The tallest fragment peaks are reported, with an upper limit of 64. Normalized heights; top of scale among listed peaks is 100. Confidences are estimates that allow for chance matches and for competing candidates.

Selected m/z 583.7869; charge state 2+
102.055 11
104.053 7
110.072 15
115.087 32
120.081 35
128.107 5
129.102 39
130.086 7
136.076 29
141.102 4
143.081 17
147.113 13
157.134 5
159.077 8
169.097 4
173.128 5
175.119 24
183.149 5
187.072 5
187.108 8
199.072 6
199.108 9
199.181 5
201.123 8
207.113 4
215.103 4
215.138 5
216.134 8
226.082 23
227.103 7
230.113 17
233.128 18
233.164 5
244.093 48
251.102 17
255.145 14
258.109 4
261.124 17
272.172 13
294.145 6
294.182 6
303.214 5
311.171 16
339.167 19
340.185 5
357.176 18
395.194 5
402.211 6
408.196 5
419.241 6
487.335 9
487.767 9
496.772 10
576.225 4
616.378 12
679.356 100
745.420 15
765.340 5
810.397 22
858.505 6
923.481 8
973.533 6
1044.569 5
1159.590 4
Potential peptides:
  ENLMPYFPR | 99%
Formula: C54H79N13O14S
Neutral mass: 1165.559 Da
Matched peaks:
679.356 y5
244.093 b2
120.081 immonium F
136.076 immonium Y
175.119 y1
226.082 b2-H2O
810.397 y6
339.167 b3-H2O
357.176 b3
233.128 internal PY-CO
261.124 internal PY
255.145 y2-NH3
272.172 y2
102.055 a1
923.481 y7
104.053 immonium M
419.241 y3
402.211 y3-NH3
340.185 y5^2

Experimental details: The sample under study is from Drosophila melanogaster. Enzymatic digestion was performed using trypsin. Instrument used: Q Exactive. Fragmentation used: HCD.